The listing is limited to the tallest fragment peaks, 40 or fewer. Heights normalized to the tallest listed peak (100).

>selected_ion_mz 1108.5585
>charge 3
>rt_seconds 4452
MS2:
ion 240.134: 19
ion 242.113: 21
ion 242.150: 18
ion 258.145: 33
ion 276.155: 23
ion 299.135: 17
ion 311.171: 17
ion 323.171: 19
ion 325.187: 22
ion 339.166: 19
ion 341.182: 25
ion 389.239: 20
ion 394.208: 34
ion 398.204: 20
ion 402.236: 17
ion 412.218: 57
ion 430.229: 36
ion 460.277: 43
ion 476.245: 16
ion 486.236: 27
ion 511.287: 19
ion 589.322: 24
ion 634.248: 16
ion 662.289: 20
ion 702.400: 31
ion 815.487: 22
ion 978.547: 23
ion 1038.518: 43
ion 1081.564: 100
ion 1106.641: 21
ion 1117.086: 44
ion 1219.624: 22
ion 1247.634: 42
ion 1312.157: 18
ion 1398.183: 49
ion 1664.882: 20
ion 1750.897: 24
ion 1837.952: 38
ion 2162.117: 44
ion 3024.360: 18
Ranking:
- GLSTAVGDEGGFAPNLSSN(deam)EEAIKYIIEAIEK (prob. 90%)
Elemental formula: C146H231N35O53 | Calculated mass: 3322.6456 Da | Share of listed intensity explained: 70% | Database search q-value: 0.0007 | Source protein: Enolase (eno, F4LQU7) | Location: 197-228 | Organism: Tepidanaerobacter acetatoxydans | Precursor neutral mass: 3322.654 Da
What each peak is: 276.155 = y(2), 389.239 = y(3), 460.277 = y(4), 589.322 = y(5), 702.400 = y(6), 815.487 = y(7), 978.547 = y(8), 1106.641 = y(9), 1750.897 = y(15), 1837.952 = y(16), 2162.117 = y(19), 1081.564 = y(19)^2+, 1117.086 = y(20)^2+, 1247.634 = y(23)^2+, 1312.157 = y(24)^2+, 1398.183 = y(26)^2+, 258.145 = b(3), 430.229 = b(5), 240.134 = b(3)-H2O, 341.182 = b(4)-H2O, 412.218 = b(5)-H2O, 511.287 = b(6)-H2O, 402.236 = a(5), 325.187 = int. PNL

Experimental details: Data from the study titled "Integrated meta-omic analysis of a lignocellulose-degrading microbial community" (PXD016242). Sample conditions: organism: SEM1b microbial consortium (Ruminiclostridium thermocellum, Coprothermobacter proteolyticus, Methanothermobacter thermautotrophicus and others); material: cells from culture; medium: spruce cellulose medium; time: 23 h. Proteins were cut into peptides with trypsin. Spectra from Q Exactive, fragmentation method HCD.